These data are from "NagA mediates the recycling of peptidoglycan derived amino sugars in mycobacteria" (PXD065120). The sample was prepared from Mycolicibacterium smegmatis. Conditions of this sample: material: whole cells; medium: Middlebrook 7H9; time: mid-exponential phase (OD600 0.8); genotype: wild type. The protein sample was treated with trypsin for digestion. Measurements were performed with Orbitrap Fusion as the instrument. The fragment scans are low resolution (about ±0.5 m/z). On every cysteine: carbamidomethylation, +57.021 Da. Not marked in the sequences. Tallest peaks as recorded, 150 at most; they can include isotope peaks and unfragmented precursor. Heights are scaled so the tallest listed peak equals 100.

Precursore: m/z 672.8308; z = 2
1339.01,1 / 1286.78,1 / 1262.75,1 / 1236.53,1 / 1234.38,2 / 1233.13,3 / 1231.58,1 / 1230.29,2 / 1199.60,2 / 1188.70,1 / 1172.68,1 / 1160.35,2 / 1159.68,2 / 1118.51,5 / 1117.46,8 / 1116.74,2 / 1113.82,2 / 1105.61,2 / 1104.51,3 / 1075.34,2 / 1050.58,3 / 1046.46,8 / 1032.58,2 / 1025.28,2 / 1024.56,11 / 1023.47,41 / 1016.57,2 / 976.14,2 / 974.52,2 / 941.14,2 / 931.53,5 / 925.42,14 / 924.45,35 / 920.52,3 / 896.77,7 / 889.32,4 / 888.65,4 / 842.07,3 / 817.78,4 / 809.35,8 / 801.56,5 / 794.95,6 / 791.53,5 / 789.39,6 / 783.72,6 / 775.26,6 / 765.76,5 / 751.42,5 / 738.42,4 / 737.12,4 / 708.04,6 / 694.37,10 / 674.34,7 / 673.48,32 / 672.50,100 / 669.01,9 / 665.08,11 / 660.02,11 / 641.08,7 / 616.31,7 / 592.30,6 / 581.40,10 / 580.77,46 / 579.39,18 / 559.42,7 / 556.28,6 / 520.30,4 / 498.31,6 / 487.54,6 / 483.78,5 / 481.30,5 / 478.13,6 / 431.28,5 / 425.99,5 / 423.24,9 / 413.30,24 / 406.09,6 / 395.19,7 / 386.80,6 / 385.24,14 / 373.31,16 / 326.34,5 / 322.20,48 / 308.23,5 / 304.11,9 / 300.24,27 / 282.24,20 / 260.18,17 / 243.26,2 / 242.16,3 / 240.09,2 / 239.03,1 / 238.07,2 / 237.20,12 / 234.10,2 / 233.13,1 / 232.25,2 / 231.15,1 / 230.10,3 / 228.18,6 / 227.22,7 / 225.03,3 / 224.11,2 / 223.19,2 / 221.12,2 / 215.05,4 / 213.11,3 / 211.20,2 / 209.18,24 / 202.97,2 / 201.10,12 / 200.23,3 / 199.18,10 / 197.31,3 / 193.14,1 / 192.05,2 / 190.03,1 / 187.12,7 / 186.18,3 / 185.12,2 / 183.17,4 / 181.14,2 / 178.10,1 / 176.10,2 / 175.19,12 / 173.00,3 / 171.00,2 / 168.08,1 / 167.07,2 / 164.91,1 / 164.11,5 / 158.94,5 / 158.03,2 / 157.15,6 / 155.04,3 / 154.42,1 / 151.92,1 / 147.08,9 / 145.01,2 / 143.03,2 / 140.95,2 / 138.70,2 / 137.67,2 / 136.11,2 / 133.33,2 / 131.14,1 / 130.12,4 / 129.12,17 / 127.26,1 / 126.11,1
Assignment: LAHVDDDGVTFR
Confidence: 0.99
Mods: none
Calculated mass: 1343.6470 Da
Precursor error: +0.1 ppm
Matched intensity: 27%
Bond coverage: 9 of 11
Organism: Mycolicibacterium smegmatis
Fragment ions: y1 at 175.19; y3 at 423.24; y5 at 579.39; y6 at 694.37; y7 at 809.35; y8 at 924.45; y9 at 1023.47; y10++ at 580.77; y11 at 1231.58; y11++ at 616.31; b2 at 185.12; b6++ at 326.34; b2-H2O at 167.07; b3-H2O or y2-H2O at 304.11; y2 or b3 at 322.20; y8 iso1 at 925.42; y9 iso1 at 1024.56